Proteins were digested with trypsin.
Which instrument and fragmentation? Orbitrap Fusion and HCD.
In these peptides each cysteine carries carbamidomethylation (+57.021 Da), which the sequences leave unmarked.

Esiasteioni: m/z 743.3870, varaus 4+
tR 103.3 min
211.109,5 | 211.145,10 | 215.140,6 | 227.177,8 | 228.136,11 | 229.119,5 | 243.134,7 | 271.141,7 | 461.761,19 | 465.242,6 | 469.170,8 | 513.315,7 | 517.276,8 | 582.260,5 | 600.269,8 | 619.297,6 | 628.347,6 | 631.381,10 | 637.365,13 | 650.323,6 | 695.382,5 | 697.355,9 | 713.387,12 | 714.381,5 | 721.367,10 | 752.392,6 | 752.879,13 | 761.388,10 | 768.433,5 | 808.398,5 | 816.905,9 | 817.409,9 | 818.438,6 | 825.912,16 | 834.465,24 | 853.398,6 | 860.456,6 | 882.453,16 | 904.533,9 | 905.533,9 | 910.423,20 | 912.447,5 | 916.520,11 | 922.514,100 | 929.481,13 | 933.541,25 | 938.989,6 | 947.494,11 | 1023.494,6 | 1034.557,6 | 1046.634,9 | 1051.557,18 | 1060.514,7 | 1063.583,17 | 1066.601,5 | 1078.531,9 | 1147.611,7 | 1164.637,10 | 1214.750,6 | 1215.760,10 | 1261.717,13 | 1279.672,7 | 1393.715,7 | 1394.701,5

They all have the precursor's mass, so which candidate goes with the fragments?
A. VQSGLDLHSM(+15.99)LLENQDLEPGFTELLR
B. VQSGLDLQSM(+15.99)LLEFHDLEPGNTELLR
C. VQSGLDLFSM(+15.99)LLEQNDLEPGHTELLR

C.

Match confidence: fairly confident
Labelled peaks: 631.381 is y5 | 768.433 is y6 | 922.514 is y8 | 461.761 is y8²⁺ | 1051.557 is y9 | 1164.637 is y10 | 1279.672 is y11 | 1393.715 is y12 | 697.355 is y12²⁺ | 465.242 is y12³⁺ | 761.388 is y13²⁺ | 825.912 is y14²⁺ | 882.453 is y15²⁺ | 938.989 is y16²⁺ | 228.136 is b2 | 713.387 is b7 | 860.456 is b8 | 947.494 is b9 | 517.276 is y9-H2O²⁺ | 1147.611 is y10-NH3 | 752.392 is y13-H2O²⁺ | 752.879 is y13-NH3²⁺ | 816.905 is y14-H2O²⁺ | 817.409 is y14-NH3²⁺ | 211.109 is b2-NH3 | 695.382 is b7-H2O | 929.481 is b9-H2O | 215.140 is LE-CO internal | 227.177 is LL internal | 229.119 is LD internal | 243.134 is LE internal